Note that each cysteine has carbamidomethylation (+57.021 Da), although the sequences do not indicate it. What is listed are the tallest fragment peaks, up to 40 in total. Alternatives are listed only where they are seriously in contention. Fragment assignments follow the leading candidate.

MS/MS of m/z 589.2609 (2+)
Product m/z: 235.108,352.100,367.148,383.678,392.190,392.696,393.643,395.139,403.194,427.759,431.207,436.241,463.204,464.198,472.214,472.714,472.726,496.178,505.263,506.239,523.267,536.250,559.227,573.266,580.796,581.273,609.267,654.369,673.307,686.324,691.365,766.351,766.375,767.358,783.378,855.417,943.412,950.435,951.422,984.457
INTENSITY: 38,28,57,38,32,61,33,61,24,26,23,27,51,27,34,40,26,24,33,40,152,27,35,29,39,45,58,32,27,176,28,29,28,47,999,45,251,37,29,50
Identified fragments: 783.38 -> y6, 943.41 -> y7, 686.32 -> y5, 523.27 -> y4, 395.14 -> b3, 609.27 -> int. PYSNF, 367.15 -> a3, 463.20 -> y7-H2O^2, 472.71 -> y7^2 iso1, 506.24 -> y4-NH3, 383.68 -> y6-NH3^2, 235.11 -> b2, 472.21 -> y7^2, 392.19 -> y6^2, 766.35 -> y6-NH3
Peptide call: AYCPYSNFR (0.98)
Precursor neutral mass: 1176.507 Da; Stretches of unproven order: A1-Y2, S6-R9

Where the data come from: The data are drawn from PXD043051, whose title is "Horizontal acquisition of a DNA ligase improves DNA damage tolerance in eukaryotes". Derived from Adineta vaga. The sample: material: whole animal soluble protein extract. Digestion: trypsin. The mass spectrometer was timsTOF Pro.